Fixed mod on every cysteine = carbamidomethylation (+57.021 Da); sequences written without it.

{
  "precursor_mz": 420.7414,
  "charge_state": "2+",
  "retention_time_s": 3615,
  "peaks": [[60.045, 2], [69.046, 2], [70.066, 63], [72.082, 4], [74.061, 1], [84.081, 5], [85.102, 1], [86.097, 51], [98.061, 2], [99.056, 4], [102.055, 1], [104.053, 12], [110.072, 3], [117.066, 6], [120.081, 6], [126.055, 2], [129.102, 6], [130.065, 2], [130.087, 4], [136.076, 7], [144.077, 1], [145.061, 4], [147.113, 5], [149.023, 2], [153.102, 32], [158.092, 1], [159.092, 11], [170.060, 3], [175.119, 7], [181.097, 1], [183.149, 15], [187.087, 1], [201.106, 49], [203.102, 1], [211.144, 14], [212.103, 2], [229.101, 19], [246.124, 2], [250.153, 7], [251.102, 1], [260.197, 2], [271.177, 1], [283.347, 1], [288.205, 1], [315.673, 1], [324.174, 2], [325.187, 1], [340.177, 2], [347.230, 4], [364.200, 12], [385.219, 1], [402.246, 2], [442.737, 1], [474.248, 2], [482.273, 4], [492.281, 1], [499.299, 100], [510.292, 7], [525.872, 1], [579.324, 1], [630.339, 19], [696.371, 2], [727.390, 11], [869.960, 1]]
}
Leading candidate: LPMPNLR [99%]
Modifications: none
Precursor mass error: -0.6 ppm
Share of listed intensity explained: 73%
Bond coverage: 6 of 6
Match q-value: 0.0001
Source protein: Methanethiol oxidase (selenbp1, A0A8C4DN00)
Location: 78-84
Residues whose order the peaks leave open: none
Peaks accounted for: imm. P (70.066), imm. L/I (86.097), imm. M (104.053), y1-NH3 (158.092), y1 (175.119), a2 (183.149), internal PM-CO (201.106), b2 (211.144), internal PN (212.103), internal PM (229.101), y4(2+) (250.153), y2-NH3 (271.177), y2 (288.205), y5(2+) (315.673), b3-H2O (324.174), internal PNL (325.187), y6(2+) (364.200), y3-NH3 (385.219), y3 (402.246), y4-NH3 (482.273), y4 (499.299), y5 (630.339), y6 (727.390)

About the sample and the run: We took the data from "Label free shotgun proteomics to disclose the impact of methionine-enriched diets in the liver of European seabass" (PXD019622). The sample material stems from Dicentrarchus labrax. Recorded for this sample: material: liver; time: 85 days of feeding. Protease: trypsin. Analysis was carried out on Q Exactive.